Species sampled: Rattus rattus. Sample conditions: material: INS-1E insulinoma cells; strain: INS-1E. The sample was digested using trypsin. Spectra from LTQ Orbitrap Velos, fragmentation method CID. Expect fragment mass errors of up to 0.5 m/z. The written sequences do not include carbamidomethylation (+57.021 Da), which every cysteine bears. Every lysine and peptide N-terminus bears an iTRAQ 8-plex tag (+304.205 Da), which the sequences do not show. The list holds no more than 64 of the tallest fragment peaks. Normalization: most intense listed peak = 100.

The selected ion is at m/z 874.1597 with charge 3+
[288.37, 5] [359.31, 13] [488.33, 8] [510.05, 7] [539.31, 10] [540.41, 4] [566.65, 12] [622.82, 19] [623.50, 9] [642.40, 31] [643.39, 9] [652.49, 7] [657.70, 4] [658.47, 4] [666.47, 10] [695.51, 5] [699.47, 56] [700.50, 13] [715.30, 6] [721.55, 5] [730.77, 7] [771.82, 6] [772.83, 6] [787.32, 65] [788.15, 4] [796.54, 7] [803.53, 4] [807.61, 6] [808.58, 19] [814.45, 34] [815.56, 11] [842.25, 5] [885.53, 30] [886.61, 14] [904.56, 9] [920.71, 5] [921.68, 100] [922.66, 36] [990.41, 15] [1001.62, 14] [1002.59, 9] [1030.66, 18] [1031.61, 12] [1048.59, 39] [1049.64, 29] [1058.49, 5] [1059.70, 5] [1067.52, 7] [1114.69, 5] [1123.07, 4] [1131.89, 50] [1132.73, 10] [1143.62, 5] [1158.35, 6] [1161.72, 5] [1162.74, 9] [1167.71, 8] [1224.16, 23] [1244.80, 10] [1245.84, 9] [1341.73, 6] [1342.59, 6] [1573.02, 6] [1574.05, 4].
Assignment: TAAFLLPILSQIYADGPGEALR
Confidence: 99%
Modifications: only the fixed ones
Elemental formula: C114[13C]7H194N29[15N]O34
Matched intensity: 78%
Bond coverage: 16 of 21
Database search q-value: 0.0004
Neutral mass: 2619.457 Da
Order not shown by the fragments: T1-F4, P7-I8, P17-G18
Marked peaks: y2 (288.37), y3 (359.31), y4 (488.33), b8(2+) (566.65), y6 (642.40), y6 iso1 (643.39), b10(2+) (666.47), b4 (695.51), y7 (699.47), y7 iso1 (700.50), b11-H2O(2+) (721.55), b11(2+) (730.77), b12(2+) (787.32), y8-H2O (796.54), b5 (808.58), y8 (814.45), y8 iso1 (815.56), y9 (885.53), y9 iso1 (886.61), b6 (921.68), b6 iso1 (922.66), b16(2+) (990.41), y10-H2O (1030.66), y10-H2O iso1 (1031.61), y10 (1048.59), y10 iso1 (1049.64), b19(2+) (1131.89), y11-H2O (1143.62), b20-H2O(2+) (1158.35), y11 (1161.72), b21(2+) (1224.16), b9 (1244.80), b9 iso1 (1245.84), b12 (1573.02), b12 iso1 (1574.05)